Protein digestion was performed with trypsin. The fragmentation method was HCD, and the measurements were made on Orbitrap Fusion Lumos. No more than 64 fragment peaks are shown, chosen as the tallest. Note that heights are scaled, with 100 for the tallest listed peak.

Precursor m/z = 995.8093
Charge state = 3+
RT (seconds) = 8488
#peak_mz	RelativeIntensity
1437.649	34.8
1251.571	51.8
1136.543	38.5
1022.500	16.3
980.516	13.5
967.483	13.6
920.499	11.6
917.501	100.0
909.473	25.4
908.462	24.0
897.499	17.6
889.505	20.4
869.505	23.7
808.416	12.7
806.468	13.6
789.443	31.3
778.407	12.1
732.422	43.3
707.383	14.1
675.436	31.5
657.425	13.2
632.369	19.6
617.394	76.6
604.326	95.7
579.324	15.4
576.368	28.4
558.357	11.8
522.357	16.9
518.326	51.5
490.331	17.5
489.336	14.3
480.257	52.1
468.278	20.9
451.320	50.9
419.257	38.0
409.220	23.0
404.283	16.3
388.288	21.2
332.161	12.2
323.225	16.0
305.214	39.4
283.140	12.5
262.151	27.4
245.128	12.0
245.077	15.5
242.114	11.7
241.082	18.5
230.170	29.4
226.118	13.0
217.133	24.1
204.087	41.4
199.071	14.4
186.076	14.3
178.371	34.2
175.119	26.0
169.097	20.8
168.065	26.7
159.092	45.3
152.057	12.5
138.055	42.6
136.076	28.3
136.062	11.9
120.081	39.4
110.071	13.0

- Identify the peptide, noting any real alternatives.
  (tmtpro)-NVVN(deam)GQPFSNWWDNNSNQVAFSR (prob. 99%)

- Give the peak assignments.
  120.081 [F immonium]; 159.092 [W immonium]; 175.119 [y1]; 226.118 [QP internal]; 245.128 [y2-NH3]; 262.151 [y2]; 283.140 [GQP internal]; 305.214 [tag ion]; 332.161 [PFS internal]; 409.220 [y3]; 419.257 [b1]; 480.257 [y4]; 490.331 [a2]; 518.326 [b2]; 579.324 [y5]; 617.394 [b3]; 707.383 [y6]; 732.422 [b4]; 789.443 [b5]; 889.505 [a6]; 908.462 [y8]; 909.473 [y8 M+1]; 917.501 [b6]; 1022.500 [y9]; 1136.543 [y10]; 1251.571 [y11]; 1437.649 [y12]

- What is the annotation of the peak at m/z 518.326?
  What appears at m/z 518.326 is b2, namely the first 2 residues (NV), charge 1+.

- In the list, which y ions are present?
  y1, y2, y3, y4, y5, y6, y8, y9, y10, y11 and y12.